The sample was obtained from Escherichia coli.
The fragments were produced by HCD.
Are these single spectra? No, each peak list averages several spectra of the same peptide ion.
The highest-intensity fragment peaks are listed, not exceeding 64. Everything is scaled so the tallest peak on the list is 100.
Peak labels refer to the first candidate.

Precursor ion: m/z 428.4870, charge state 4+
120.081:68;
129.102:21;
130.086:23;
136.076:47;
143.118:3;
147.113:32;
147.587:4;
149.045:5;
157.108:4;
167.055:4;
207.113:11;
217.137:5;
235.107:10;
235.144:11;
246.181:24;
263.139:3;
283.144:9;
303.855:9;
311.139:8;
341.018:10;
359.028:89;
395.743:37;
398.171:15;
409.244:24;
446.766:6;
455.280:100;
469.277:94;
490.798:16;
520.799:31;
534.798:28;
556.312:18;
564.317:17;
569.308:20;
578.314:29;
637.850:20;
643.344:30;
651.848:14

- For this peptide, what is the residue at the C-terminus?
  Lysine, written K.

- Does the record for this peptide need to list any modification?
  No reportable modification.

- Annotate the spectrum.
  b8++ 469.277 | F immonium 120.081 | Y immonium 136.076 | b7++ 395.743 | y1+ 147.113 | y5+ 643.344 | b10++ 578.314 | b9++ 534.798 | y3+ 409.244 | y2+ 246.181 | y1-NH3+ 130.086 | y1-H2O+ 129.102 | b10-H2O++ 569.308 | y4+ 556.312 | internal SFY 398.171 | b11++ 651.848 | internal SF-CO 207.113 | internal YV-CO 235.144 | internal SF 235.107 | internal FY-CO 283.144 | internal FY 311.139 | b2++ 147.587 | internal YV 263.139

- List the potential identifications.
  - RHGIRLGFMSFYVK [very high, 99%]